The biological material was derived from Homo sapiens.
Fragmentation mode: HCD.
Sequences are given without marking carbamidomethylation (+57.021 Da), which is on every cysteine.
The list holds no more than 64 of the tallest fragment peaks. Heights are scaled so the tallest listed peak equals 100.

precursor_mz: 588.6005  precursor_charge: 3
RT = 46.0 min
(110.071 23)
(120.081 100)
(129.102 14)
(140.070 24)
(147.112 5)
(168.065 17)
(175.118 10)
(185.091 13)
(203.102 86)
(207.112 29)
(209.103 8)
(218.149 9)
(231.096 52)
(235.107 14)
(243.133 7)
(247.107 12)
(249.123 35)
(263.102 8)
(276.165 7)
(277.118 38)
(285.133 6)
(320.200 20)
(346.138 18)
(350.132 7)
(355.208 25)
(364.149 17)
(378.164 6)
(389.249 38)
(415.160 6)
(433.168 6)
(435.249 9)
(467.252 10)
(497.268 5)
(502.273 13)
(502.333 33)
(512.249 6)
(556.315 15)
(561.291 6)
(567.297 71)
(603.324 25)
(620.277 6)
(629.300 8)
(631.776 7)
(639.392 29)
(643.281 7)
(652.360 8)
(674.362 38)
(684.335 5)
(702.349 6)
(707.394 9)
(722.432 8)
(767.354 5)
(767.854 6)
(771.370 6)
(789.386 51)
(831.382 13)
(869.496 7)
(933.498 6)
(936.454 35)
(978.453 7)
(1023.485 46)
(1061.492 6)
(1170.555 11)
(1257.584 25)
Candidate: TEFESFSFDATFHAK
Assignment confidence: 99%
Modifications: none; Precursor mass error: -2.4 ppm; Explained intensity: 64%; Bonds covered: 13 of 14; Protein match: Caspase-3 (CASP3, P42574); Residues whose order the peaks leave open: T1-E2
Fragment assignments:
* 120.081 = imm F
* 203.102 = a2
* 231.096 = b2
* 789.386 = y7
* 1023.485 = y9
* 674.362 = y6
* 277.118 = EF internal
* 936.454 = y8
* 249.123 = TF internal
* 207.112 = SF-CO internal
* 603.324 = y5
* 355.208 = y3
* 1257.584 = y11
* 110.071 = imm H
* 346.138 = FES-H2O internal
* 364.149 = FES internal
* 129.102 = y1-H2O
* 235.107 = SF internal
* 502.273 = y4
* 1170.555 = y10
* 218.149 = y2
* 629.300 = y11 2+
* 209.103 = HA internal
* 263.102 = FD internal
* 350.132 = SFD internal
* 512.249 = y9 2+
* 378.164 = b3
* 767.854 = y13 2+ iso1
* 771.370 = y7-H2O
* 285.133 = FH internal
* 767.354 = y13 2+
* 147.112 = y1